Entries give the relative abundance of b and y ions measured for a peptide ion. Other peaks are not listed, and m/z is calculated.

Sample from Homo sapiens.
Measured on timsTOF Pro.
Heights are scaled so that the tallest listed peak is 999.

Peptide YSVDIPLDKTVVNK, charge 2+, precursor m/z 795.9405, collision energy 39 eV
465.198 519 b(4)
578.282 711 b(5)
675.335 567 b(6)
903.446 672 b(8)
916.546 643 y(8)
1013.599 999 y(9)
1132.589 403 b(10)
1241.710 259 y(11)
1330.725 605 b(12)

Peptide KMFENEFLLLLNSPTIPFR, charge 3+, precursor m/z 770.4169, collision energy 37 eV
322.187 410 y(2)
365.716 410 y(6)^2
390.173 599 b(6)^2
407.211 394 b(3)
419.240 53 y(3)
463.707 720 b(7)^2
520.250 431 b(8)^2
576.792 315 b(9)^2
579.338 999 y(10)^2
730.425 473 y(6)
779.339 284 b(6)
790.413 405 b(13)^2
817.457 163 y(7)
838.939 699 b(14)^2
926.408 458 b(7)
931.500 452 y(8)
1039.492 47 b(8)
1044.584 174 y(9)
1152.576 337 b(9)
1157.668 363 y(10)
1265.660 226 b(10)

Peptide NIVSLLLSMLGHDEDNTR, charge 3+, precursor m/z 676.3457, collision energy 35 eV
327.203 436 b(3)
390.210 511 y(3)
414.235 647 b(4)
472.197 483 y(8)^2
505.237 417 y(4)
527.319 333 b(5)
528.739 469 y(9)^2
634.279 417 y(5)
637.775 999 y(11)^2
694.317 370 y(12)^2
749.306 220 y(6)
750.859 300 y(13)^2
807.401 394 y(14)^2
850.917 633 y(15)^2
886.365 319 y(7)
900.451 497 y(16)^2
943.386 727 y(8)
1056.470 361 y(9)
1187.511 183 y(10)
1274.543 624 y(11)
1387.627 347 y(12)
1500.711 474 y(13)

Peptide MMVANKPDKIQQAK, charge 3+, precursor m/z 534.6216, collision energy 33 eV
218.150 744 y(2)
263.088 726 b(2)
346.208 689 y(3)
362.157 74 b(3)
464.267 502 y(8)^2
474.267 825 y(4)
528.314 447 y(9)^2
587.351 440 y(5)
620.854 571 y(11)^2
670.388 682 y(12)^2
715.446 875 y(6)
735.909 571 y(13)^2
830.473 453 y(7)
927.526 999 y(8)
1015.506 391 b(9)
1055.621 56 y(9)
1169.664 273 y(10)

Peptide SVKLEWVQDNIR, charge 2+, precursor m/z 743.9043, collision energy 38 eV
428.287 666 b(4)
557.329 190 b(5)
645.331 374 y(5)
743.409 605 b(6)
744.400 999 y(6)
842.477 686 b(7)
930.479 435 y(7)
1059.522 836 y(8)
1085.563 462 b(9)
1172.606 374 y(9)